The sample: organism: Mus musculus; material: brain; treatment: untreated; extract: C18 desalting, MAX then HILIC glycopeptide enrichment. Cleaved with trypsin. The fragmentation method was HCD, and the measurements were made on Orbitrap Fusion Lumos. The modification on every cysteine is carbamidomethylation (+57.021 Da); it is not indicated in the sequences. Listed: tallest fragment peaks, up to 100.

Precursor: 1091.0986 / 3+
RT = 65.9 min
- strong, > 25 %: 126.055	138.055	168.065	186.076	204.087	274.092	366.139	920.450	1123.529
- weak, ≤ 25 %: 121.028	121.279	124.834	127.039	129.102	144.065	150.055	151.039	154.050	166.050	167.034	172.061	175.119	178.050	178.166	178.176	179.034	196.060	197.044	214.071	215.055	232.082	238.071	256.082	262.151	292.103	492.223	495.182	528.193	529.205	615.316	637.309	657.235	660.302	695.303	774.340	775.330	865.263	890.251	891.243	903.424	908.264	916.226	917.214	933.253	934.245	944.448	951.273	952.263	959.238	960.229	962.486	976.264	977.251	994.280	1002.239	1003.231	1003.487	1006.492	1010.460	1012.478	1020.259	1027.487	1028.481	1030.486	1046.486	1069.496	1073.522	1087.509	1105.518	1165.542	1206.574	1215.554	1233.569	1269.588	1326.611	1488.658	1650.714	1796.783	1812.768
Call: LSVECAN(HexNAc4Hex5Fuc1NeuAc2)K
Est. probability: 90%
Elemental formula: C127H211N17O79S
Monoisotopic mass: 3270.2737 Da
Error: +0.1 ppm
Matched intensity: 66%
Bonds covered: 3 of 7
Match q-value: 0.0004
Peak annotations: y4 at 492.223, b6 at 660.302, b7 at 774.340, y1-H2O at 129.102, oxonium HexNAc fragment at 138.055, oxonium HexNAc fragment at 144.065, oxonium HexNAc-2H2O at 168.065, oxonium HexNAc-H2O at 186.076, oxonium HexNAc at 204.087, oxonium NeuAc-H2O at 274.092, oxonium NeuAc at 292.103, oxonium HexHexNAc at 366.139, oxonium Hex2HexNAc at 528.193, oxonium HexHexNAcNeuAc at 657.235, Y0 at 920.450, Y1 at 1123.529, Y1+Fuc at 1269.588, Y2 at 1326.611, Y3 at 1488.658, Y4 at 1650.714, Y5 at 1812.768